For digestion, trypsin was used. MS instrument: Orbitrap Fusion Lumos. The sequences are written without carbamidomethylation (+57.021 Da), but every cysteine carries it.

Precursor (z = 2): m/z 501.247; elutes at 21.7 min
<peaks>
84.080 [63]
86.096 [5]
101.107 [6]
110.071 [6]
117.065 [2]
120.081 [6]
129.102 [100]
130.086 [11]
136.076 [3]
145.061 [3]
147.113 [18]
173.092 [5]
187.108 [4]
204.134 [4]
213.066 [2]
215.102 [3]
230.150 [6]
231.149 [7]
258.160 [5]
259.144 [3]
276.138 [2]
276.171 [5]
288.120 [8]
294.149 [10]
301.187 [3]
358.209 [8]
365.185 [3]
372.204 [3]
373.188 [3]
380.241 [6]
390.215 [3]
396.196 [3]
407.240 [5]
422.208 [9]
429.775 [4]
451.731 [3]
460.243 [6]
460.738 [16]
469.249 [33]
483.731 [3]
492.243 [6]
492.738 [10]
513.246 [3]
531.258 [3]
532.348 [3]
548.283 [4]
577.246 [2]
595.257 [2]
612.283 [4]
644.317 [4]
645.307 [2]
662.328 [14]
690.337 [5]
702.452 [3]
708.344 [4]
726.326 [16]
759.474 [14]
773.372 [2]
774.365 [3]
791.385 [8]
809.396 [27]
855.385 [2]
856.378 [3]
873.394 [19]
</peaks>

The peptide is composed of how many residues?
A total of 8 residues.

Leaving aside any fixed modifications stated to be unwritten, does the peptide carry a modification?
Yes, oxidation to kynurenine on W4 and oxidation on M7.

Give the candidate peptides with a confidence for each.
{"KFNW(kyn)GAM(ox)K": 0.90}

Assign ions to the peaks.
84.080 immonium K-17, 101.107 a1, 120.081 immonium F, 129.102 y1-18, 130.086 y1-17, 147.113 y1, 230.150 y2-64, 258.160 b2-18, 259.144 b2-17, 276.138 y2-18, 276.171 b2, 294.149 y2, 301.187 y3-64, 358.209 y4-64, 365.185 y3, 372.204 b3-18, 373.188 b3-17, 390.215 b3, 422.208 y4, 469.249 precursor-64(2+), 492.243 precursor-18(2+), 492.738 precursor-17(2+), 548.283 y5-64, 595.257 y5-17, 612.283 y5, 662.328 y6-64, 690.337 b6-18, 708.344 b6, 726.326 y6, 791.385 b7-64, 809.396 y7-64, 855.385 b7, 873.394 y7

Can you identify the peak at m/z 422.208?
That peak, m/z 422.208, is y4: the last 4 residues (GAMK), charge 1+.

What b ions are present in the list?
b2, b3, b6 and b7.

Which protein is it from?
Peptidase (CTM50_07805, A0A246EVP6), residues 209 to 216 (other genes whose proteins hold it: 11).